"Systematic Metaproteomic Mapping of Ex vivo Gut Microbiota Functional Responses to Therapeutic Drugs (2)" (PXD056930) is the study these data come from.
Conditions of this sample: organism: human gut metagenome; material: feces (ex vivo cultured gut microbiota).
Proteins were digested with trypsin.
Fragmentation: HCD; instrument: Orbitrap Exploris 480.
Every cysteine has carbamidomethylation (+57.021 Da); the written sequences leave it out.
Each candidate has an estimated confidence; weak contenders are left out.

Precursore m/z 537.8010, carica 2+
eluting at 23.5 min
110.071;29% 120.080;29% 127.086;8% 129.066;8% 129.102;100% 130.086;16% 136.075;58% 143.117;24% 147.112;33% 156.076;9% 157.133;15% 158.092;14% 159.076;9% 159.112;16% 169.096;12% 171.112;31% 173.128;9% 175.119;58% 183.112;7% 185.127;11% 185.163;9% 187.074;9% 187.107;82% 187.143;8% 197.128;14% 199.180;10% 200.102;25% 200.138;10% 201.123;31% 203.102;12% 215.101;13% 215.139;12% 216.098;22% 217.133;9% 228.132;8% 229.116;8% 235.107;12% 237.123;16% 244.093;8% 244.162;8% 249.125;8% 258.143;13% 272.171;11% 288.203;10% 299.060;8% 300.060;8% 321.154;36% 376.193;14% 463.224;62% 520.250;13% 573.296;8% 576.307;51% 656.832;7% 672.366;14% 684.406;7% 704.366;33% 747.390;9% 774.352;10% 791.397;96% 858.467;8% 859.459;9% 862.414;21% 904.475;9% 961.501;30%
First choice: LGISQISGGSR [99%]
PTMs: none | Elemental formula: C44H79N15O16 | Matched intensity: 33% | Bonds covered: 8 of 10 | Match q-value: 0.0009 | Residues whose order the peaks leave open: G8-S10
Annotated peaks: {"791.397": "y8", "463.224": "y5", "175.119": "y1", "576.307": "y6", "704.366": "y7", "171.112": "b2", "961.501": "y10", "143.117": "a2", "158.092": "y1-NH3", "376.193": "y4", "258.143": "GIS internal", "904.475": "y9"}